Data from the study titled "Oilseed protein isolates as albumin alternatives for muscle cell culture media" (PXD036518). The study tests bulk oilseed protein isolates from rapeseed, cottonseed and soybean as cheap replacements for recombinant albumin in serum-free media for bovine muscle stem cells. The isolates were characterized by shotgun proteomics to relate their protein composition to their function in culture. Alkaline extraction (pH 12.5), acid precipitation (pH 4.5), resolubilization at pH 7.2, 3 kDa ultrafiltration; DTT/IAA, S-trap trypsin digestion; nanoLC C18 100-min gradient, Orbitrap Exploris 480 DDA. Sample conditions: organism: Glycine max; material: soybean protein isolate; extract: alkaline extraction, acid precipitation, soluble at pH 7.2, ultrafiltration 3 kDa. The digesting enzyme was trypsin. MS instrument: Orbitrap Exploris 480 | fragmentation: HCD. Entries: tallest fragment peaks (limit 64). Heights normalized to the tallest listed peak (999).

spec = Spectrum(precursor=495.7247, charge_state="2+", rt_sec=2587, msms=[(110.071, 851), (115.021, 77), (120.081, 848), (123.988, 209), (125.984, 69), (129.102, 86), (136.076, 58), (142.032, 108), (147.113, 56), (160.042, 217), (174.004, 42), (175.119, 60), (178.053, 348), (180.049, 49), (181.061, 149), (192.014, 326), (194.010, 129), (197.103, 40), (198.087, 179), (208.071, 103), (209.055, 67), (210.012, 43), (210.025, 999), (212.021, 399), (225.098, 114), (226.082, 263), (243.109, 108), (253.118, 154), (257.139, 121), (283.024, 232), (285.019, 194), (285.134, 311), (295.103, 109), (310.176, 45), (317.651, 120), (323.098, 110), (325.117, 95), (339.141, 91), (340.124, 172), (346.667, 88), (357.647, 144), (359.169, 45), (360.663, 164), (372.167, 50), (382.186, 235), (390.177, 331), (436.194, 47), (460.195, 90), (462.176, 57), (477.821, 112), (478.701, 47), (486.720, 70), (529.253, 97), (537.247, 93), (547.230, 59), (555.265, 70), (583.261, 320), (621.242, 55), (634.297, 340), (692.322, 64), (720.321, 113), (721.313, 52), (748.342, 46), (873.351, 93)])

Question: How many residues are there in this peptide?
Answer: Residues: 8.

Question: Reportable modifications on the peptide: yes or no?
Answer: No modification to report.

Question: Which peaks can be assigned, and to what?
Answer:
253.118	y(2)+ +FS
390.177	y(3)+ +H
537.247	y(4)+ +F
634.297	y(5)+ +P
317.651	y(5)++
748.342	y(6)+ +N
243.109	b(2)+ +QN
372.167	y(3)-H2O+
225.098	b(2)-H2O+
226.082	b(2)-NH3+
339.141	b(3)-H2O+
340.124	b(3)-NH3+
436.194	b(4)-H2O+
583.261	b(5)-H2O+
720.321	b(6)-H2O+
360.663	b(6)-H2O++
486.720	prec-H2O++
257.139	int. FH-CO
285.134	int. FH
359.169	int. NPF
382.186	int. PFH
529.253	int. PFHF
110.071	H immonium
120.081	F immonium

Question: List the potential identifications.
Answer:
#1 QNNPFHFS [0.99]

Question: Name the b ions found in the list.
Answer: b2.

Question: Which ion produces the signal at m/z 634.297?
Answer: m/z 634.297 represents y(5)+, namely the last 5 residues (PFHFS), charge 1+.